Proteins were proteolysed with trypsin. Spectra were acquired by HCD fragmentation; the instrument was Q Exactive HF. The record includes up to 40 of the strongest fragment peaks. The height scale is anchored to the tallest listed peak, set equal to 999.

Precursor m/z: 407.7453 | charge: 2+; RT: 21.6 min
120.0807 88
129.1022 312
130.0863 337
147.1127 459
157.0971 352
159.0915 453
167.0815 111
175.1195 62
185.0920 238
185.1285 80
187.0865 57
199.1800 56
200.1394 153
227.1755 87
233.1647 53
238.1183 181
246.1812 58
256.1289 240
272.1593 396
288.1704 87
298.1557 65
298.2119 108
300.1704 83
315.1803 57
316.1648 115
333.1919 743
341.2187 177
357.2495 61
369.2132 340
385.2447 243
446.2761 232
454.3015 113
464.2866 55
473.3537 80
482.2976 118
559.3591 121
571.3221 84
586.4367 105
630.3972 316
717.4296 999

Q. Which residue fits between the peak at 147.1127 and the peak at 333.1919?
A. Gap 186.0792: tryptophan (W), residue mass 186.0793.

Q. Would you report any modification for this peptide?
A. No, there is none to report.

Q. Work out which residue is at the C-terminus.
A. Lysine, written K.

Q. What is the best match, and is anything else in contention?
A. PSALLWK (99%)

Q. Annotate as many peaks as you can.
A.
  147.11 y1
  333.19 y2
  446.28 y3
  559.36 y4
  630.40 y5
  717.43 y6
  185.09 b2
  256.13 b3
  369.21 b4
  482.30 b5
  129.10 y1-H2O
  130.09 y1-NH3
  315.18 y2-H2O
  316.16 y2-NH3
  167.08 b2-H2O
  238.12 b3-H2O
  464.29 b5-H2O
  157.10 a2
  341.22 a4
  454.30 a5
  185.13 int(AL)
  199.18 int(LL-CO)
  227.18 int(LL)
  272.16 int(SAL)
  298.21 int(ALL)
  300.17 int(LW)
  385.24 int(SALL)
  159.09 immonium W

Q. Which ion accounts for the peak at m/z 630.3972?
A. The identity of the m/z 630.3972 peak is y5: the last 5 residues (ALLWK), charge 1+.

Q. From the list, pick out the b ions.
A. b2, b3, b4 and b5.